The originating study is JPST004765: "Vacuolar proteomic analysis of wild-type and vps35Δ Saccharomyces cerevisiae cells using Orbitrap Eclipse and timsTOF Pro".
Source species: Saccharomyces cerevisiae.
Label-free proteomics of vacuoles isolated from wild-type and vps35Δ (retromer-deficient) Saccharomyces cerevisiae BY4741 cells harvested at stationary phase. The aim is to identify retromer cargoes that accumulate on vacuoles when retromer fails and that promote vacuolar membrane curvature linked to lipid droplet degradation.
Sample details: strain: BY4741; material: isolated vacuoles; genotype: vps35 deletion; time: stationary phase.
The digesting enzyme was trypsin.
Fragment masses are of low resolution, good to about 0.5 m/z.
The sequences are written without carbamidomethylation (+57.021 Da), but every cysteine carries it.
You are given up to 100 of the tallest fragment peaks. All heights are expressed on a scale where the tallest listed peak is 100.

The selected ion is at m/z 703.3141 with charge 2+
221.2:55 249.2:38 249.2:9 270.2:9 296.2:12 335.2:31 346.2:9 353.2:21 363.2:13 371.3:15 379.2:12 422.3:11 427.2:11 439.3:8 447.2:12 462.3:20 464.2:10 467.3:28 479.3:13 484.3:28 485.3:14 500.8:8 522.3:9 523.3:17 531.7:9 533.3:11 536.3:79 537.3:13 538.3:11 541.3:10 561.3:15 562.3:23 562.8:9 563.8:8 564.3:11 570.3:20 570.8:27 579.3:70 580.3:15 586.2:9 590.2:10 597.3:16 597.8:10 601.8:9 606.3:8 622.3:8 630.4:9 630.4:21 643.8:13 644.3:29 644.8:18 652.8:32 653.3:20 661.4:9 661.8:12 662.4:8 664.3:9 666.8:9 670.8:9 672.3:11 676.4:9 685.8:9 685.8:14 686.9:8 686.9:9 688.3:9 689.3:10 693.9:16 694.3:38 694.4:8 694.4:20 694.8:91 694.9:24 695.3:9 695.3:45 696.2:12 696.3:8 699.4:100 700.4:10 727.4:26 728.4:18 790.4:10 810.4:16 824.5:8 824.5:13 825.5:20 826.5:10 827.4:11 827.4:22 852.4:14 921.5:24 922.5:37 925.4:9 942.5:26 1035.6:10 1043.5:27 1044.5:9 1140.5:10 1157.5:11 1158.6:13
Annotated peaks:
y4	422.3
y5	479.3
y6	536.3
y7	699.4
y8	827.4
y9	942.5
y10	1043.5
y10(2+)	522.3
y11	1157.5
y12(2+)	652.8
b2	249.2
b3	363.2
b4	464.2
b5	579.3
b11	1158.6
y5-NH3	462.3
y8-NH3	810.4
y9-NH3	925.4
b3-NH3	346.2
b4-NH3	447.2
b5-H2O	561.3
b5-NH3	562.3
b6-H2O	689.3
b7-H2O	852.4
a2	221.2
y3 or a3	335.2
b11-H2O or y11-NH3	1140.5
prec-H2O(2+)	694.3
y6+i	537.3
b5+i	580.3
y7+i	700.4
y10+i	1044.5
Matches:
- TFNTDQYGGSSTK (99%)
Modifications: none
Molecular formula: C59H88N16O24
Calculated mass: 1404.6157 Da
Error: -1.5 ppm
Explained intensity: 43%
Backbone bonds with an ion: 10 of 12
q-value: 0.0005
Protein: ISWI one complex protein 2 (IOC2, Q12072)
Observed mass: 1404.614 Da
Peptide ends: one end was not made by the enzyme
Residues whose order the peaks leave open: T12-K13